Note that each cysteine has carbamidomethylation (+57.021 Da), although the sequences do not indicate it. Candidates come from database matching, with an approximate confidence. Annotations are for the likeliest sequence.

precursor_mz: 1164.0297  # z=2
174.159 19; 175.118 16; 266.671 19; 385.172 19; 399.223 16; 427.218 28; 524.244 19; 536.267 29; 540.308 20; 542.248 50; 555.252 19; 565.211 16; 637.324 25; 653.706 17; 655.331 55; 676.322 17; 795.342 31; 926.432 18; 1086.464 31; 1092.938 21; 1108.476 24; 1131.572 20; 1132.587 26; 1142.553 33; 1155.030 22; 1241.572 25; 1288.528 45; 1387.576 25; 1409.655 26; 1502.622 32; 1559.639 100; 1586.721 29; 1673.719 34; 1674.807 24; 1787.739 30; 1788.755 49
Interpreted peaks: 399.223 (a4), 427.218 (b4), 536.267 (y5), 540.308 (b5), 542.248 (PDTLD internal), 637.324 (b6-H2O), 655.331 (b6), 795.342 (y8), 1086.464 (y11), 1155.030 (prec-H2O^2+), 1241.572 (b12), 1288.528 (y13), 1387.576 (y14), 1502.622 (y15), 1559.639 (y16), 1787.739 (y18), 1788.755 (y18 M+1)
Match: LPDTLDIGDVSDSGFSGDSSSQK, probability 90%
Modifications: none; Molecular formula: C96H151N25O42; Calculated mass: 2326.0448 Da; Bonds covered: 10 of 22; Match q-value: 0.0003; Stretches of unproven order: L1-T4, S11-D12, S13-F15, S16-D18, S19-K23

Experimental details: The sample was obtained from Nicotiana benthamiana. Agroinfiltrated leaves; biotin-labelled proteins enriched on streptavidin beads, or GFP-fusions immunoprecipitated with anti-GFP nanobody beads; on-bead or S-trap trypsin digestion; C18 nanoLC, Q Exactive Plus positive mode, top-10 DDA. The sample: material: leaf; treatment: biotin labelling; time: 2 h; extract: streptavidin enrichment of biotinylated proteins. The peptides result from digestion with trypsin. The peptide ions were fragmented by HCD.